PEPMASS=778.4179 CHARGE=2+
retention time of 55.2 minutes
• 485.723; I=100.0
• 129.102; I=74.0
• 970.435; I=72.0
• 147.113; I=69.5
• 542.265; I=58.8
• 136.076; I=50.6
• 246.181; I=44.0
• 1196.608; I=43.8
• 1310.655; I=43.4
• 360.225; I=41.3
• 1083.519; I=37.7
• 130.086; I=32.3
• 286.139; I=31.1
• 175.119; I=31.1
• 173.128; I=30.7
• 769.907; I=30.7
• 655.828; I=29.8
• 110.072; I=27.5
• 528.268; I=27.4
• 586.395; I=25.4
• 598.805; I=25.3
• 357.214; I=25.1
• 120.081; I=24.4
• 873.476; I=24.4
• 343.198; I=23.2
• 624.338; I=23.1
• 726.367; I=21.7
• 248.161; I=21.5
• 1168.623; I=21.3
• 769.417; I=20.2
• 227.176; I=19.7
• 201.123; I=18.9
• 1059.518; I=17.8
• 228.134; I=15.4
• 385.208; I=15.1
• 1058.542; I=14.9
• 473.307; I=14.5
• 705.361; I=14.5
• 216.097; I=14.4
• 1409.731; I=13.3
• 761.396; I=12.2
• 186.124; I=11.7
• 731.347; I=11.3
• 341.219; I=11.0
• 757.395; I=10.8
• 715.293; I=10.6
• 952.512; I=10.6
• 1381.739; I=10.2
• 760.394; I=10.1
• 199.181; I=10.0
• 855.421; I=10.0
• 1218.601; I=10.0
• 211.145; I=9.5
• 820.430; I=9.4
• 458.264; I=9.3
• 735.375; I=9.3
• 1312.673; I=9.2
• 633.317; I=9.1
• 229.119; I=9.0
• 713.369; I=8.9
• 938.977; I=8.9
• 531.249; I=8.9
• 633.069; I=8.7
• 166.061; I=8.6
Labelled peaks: Imm-H at 110.07 | y1-H2O at 129.10 | y1-NH3 at 130.09 | Imm-Y at 136.08 | y1 at 147.11 | b1 at 166.06 | internal-LL-CO at 199.18 | internal-DL-CO at 201.12 | internal-LL at 227.18 | internal-LN at 228.13 | internal-DL at 229.12 | y2 at 246.18 | internal-LLN at 341.22 | y3-NH3 at 343.20 | y3 at 360.23 | y4 at 473.31 | b7^2 at 485.72 | b8^2 at 542.27 | y5 at 586.40 | b9^2 at 598.81 | b10^2 at 655.83 | b11^2 at 705.36 | precursor-H2O^2 at 769.42 | precursor-NH3^2 at 769.91 | b6 at 855.42 | b7 at 970.44 | b8 at 1083.52 | b9 at 1196.61 | b10 at 1310.66 | b11 at 1409.73
Peptide: [Formyl]-HLREYQDLLNVK
ID confidence: 0.80
Could also be: anything else (0.20)
Precursor neutral mass: 1554.821 Da

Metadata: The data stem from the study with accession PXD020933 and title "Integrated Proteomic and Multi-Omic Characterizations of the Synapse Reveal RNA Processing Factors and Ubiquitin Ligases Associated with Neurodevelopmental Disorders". Species in the dataset: Homo sapiens and Mus musculus. The sample: strain: hiPSC-derived induced neurons; material: induced neurons; time: 3 weeks; extract: postsynaptic density fraction. Proteins were subjected to digestion with trypsin. Data were collected with HCD fragmentation on Q Exactive.